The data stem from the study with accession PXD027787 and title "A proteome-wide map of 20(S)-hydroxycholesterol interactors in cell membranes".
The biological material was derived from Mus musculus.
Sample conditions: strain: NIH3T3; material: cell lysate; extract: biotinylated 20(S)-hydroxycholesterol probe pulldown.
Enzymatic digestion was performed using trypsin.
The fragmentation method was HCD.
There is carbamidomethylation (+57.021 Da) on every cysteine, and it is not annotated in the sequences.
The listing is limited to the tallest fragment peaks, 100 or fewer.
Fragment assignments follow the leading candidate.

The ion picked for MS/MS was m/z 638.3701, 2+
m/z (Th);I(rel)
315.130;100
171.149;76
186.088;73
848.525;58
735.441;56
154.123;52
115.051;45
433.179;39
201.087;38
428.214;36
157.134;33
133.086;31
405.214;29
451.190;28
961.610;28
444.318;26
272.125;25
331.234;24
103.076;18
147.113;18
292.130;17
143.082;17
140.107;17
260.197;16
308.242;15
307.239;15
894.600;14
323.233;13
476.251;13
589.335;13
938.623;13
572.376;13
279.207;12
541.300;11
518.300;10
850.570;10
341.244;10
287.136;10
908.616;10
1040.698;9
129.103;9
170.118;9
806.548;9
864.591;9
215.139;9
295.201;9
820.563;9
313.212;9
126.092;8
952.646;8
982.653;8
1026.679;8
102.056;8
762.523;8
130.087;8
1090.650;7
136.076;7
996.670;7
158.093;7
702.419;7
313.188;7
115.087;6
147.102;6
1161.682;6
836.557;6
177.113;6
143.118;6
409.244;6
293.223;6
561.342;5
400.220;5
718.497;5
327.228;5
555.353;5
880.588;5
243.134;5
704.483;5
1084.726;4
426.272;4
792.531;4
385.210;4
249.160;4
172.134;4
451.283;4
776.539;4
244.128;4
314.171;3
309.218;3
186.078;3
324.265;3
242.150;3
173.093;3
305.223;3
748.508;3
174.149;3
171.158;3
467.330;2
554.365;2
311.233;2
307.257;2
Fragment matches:
147.113 → y1
260.197 → y2
331.234 → y3
444.318 → y4
572.376 → y5
735.441 → y6
848.525 → y7
961.610 → y8
1090.650 → y9
1161.682 → y10
115.051 → b1
186.088 → b2
315.130 → b3
428.214 → b4
541.300 → b5
129.103 → y1-H2O
130.087 → y1-NH3
555.353 → y5-NH3
158.093 → a2
287.136 → a3
400.220 → a4
313.188 → int(QLA)
314.171 → int(AEI)
405.214 → int(LYQ)
426.272 → int(QLAL)
476.251 → int(YQLA)
518.300 → int(ILYQ)
102.056 → E immonium
136.076 → Y immonium
Sequence: (carb)-AAEILYQLALK
Conf.: 90%
Mods: carbamylation on the N-terminus; Elemental formula: C59H98N14O17; Calculated monoisotopic mass: 1274.7234 Da; Mass error: +1.7 ppm; Share of listed intensity explained: 45%; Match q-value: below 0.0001; Protein match: Alpha-mannosidase 2 (Man2a1, P27046); Location: 526-536; Species: Mus musculus